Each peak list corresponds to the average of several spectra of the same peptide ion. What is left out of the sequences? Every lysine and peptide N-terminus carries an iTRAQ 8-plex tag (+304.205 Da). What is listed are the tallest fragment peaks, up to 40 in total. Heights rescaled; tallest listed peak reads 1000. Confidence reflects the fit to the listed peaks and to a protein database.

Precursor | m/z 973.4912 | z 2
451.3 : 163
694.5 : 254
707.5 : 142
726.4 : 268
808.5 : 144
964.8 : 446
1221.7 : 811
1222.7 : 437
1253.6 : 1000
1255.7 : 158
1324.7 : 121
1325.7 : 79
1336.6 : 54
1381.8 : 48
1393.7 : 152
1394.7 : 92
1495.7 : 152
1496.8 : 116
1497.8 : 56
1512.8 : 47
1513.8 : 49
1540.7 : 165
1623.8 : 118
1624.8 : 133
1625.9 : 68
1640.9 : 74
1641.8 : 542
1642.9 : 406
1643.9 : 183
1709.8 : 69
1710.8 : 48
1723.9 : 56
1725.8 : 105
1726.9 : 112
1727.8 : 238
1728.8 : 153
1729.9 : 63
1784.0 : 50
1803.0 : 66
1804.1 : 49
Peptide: TFGDSYYDAGNK
Assignment confidence: very strong
Close rivals: nothing close
Modifications: only the fixed ones
Elemental formula: C73[13C]14H128N20[15N]2O28
Theoretical neutral mass: 1944.9679 Da
Protein: GDSL esterase/lipase ESM1 (ESM1, Q9LJG3)
Protein positions: 39-50
Species: Arabidopsis thaliana
Ion assignments:
451.3 : 163 (y1)
694.5 : 254 (?)
707.5 : 142 (b4-H2O)
726.4 : 268 (?)
808.5 : 144 (y5)
964.8 : 446 (precursor-H2O 2+)
1221.7 : 811 (y8)
1222.7 : 437 (y8 13C)
1253.6 : 1000 (b8)
1255.7 : 158 (?)
1324.7 : 121 (b9)
1325.7 : 79 (b9 13C)
1336.6 : 54 (y9)
1381.8 : 48 (b10)
1393.7 : 152 (y10)
1394.7 : 92 (y10 13C)
1495.7 : 152 (b11)
1496.8 : 116 (b11 13C)
1497.8 : 56 (?)
1512.8 : 47 (?)
1513.8 : 49 (?)
1540.7 : 165 (y11)
1623.8 : 118 (?)
1624.8 : 133 (?)
1625.9 : 68 (?)
1640.9 : 74 (?)
1641.8 : 542 (?)
1642.9 : 406 (?)
1643.9 : 183 (?)
1709.8 : 69 (?)
1710.8 : 48 (?)
1723.9 : 56 (?)
1725.8 : 105 (?)
1726.9 : 112 (?)
1727.8 : 238 (?)
1728.8 : 153 (?)
1729.9 : 63 (?)
1784.0 : 50 (?)
1803.0 : 66 (?)
1804.1 : 49 (?)

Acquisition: Species: Arabidopsis thaliana. The fragments were produced by CID. MS2 resolution: low (0.5 m/z tolerance).